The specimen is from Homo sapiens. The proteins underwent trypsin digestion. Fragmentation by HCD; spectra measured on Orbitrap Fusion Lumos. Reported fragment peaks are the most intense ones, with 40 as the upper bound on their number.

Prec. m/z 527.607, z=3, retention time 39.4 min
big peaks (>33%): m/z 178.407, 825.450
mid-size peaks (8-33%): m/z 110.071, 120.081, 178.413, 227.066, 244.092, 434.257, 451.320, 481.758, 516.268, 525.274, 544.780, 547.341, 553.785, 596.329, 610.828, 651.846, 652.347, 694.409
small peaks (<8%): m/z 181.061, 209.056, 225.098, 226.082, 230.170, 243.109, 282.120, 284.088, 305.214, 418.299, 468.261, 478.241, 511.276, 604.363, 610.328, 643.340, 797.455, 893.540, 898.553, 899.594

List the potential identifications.
#1 (tmtpro)-EIFMHSGLTQN | 99%

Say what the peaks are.
110.071 -> immonium H | 120.081 -> immonium F | 225.098 -> internal-HS | 243.109 -> y2-H2O | 244.092 -> y2-NH3 | 282.120 -> internal-HSG | 305.214 -> tag ion | 434.257 -> b1 | 481.758 -> b5^2+ | 516.268 -> b6-H2O^2+ | 525.274 -> b6^2+ | 544.780 -> b7-H2O^2+ | 547.341 -> b2 | 553.785 -> b7^2+ | 610.328 -> b8^2+ | 651.846 -> b9-H2O^2+ | 652.347 -> b9-H2O^2+ isotope | 694.409 -> b3 | 797.455 -> a4 | 825.450 -> b4

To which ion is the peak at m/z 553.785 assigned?
It is b7^2+ at m/z 553.785: the first 7 residues (EIFMHSG), charge 2+.

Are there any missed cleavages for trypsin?
No missed sites.

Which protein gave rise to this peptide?
Epidermal growth factor receptor substrate 15-like 1 (EPS15L1, Q9UBC2), residues 301 to 311.

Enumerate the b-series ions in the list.
b1, b2, b3, b4, b5, b6, b7 and b8.